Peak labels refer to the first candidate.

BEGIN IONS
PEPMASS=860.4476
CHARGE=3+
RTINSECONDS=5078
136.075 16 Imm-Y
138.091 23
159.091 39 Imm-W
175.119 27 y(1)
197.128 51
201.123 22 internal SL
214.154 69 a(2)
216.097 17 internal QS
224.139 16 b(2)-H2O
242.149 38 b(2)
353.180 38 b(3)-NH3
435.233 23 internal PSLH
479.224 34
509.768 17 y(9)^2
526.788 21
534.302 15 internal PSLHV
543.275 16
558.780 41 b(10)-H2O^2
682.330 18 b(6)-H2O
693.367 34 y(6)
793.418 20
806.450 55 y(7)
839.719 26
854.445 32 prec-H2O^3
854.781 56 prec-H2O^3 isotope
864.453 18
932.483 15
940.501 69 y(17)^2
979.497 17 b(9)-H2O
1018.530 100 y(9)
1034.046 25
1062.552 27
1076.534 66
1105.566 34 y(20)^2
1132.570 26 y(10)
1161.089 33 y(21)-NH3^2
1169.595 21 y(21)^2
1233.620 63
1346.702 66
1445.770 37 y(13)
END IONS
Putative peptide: QLQSGWPSLHVITNPDLGYNIAR, probability 0.99
Molecular formula: C116H179N33O34; Theoretical neutral mass: 2578.3292 Da; Share of listed intensity explained: 66%; Bond coverage: 9 of 22; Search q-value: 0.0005; Protein's organism: Nitrososphaera viennensis

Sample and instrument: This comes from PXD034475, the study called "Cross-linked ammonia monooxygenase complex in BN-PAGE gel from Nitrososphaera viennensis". In terms of species, the sample is from Nitrososphaera viennensis EN76. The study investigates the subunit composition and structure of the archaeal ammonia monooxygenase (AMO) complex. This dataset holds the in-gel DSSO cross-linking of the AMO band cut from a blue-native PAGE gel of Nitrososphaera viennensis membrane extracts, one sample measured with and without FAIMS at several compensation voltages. Conditions of this sample: strain: EN76; material: membrane protein complex (ammonia monooxygenase band); treatment: DSSO cross-linking; medium: freshwater medium with ammonium chloride and pyruvate, continuous culture; extract: DDM membrane extract, BN-PAGE band 7. enzyme=trypsin. Instrument used: Q Exactive HF. Fragmentation used: HCD.